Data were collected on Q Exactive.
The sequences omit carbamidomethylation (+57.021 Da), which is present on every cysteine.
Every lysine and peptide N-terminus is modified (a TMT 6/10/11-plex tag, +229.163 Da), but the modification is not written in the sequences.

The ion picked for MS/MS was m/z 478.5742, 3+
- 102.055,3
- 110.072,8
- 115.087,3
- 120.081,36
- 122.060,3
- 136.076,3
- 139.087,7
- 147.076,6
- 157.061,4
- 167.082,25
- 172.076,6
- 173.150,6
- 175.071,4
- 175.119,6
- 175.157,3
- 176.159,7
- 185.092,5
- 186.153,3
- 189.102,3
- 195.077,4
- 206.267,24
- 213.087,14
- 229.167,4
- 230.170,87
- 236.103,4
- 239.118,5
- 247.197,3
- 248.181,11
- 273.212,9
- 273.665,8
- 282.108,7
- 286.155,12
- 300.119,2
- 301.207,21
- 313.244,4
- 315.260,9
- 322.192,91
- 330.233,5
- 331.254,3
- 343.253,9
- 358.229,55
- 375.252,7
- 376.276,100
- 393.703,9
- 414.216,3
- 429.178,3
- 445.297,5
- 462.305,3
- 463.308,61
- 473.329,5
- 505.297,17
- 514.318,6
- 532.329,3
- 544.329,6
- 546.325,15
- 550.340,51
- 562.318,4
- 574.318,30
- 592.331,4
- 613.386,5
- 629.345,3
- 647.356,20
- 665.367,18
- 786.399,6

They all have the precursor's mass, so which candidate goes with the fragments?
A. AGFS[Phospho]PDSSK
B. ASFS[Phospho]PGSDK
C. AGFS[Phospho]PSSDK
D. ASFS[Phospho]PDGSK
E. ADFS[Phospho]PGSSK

Which one? A, AGFS[Phospho]PDSSK. Matched fragment ions of the b and y series: 7 for A, 2 for B, 5 for C, 3 for D and 4 for E.

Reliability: 0.99
Peak identities: 376.276 [y1]; 230.170 [tag ion]; 463.308 [y2]; 358.229 [b2]; 550.340 [y3]; 120.081 [immonium F]; 574.318 [b4-H3PO4]; 301.207 [b1]; 647.356 [y4-H2O]; 665.367 [y4]; 505.297 [b3]; 213.087 [PD internal]; 273.212 [a1]; 282.108 [PDS-H2O internal]; 786.399 [b6-H3PO4]; 147.076 [SS-CO internal]; 330.233 [a2]; 185.092 [PD-CO internal]; 445.297 [y2-H2O]; 157.061 [SS-H2O internal]; 175.071 [SS internal]; 532.329 [y3-H2O]; 300.119 [PDS internal]